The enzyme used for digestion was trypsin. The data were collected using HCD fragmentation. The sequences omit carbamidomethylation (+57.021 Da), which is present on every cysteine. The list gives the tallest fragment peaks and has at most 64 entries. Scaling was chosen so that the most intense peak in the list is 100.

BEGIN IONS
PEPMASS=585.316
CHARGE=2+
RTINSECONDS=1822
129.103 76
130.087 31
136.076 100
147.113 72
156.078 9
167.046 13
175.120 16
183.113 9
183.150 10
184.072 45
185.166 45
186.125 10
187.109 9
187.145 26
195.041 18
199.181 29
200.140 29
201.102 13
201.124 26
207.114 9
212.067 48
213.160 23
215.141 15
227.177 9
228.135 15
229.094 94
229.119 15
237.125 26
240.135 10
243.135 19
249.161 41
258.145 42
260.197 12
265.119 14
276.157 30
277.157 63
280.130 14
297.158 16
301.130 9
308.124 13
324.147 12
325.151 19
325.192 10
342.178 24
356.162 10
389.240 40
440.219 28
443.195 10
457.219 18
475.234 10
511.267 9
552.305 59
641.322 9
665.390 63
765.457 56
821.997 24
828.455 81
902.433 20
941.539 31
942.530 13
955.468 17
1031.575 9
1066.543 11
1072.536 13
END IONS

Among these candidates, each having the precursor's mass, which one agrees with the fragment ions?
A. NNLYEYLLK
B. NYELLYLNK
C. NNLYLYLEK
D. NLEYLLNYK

Best fit: C
How many b and y ions does each candidate match? 7 for A, 1 for B, 9 for C and 2 for D.

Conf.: almost certain, 99%
Fragment assignments: 129.103 is y1-H2O; 130.087 is y1-NH3; 136.076 is imm(Y); 147.113 is y1; 200.140 is int(NL-CO); 201.102 is a2; 212.067 is b2-NH3; 215.141 is int(LE-CO); 228.135 is int(NL); 229.094 is b2; 243.135 is int(LE); 249.161 is int(LY-CO); 258.145 is y2-H2O; 276.157 is y2; 277.157 is int(LY); 325.151 is b3-NH3; 342.178 is b3; 389.240 is y3; 440.219 is int(YLY); 552.305 is y4; 665.390 is y5; 828.455 is y6; 941.539 is y7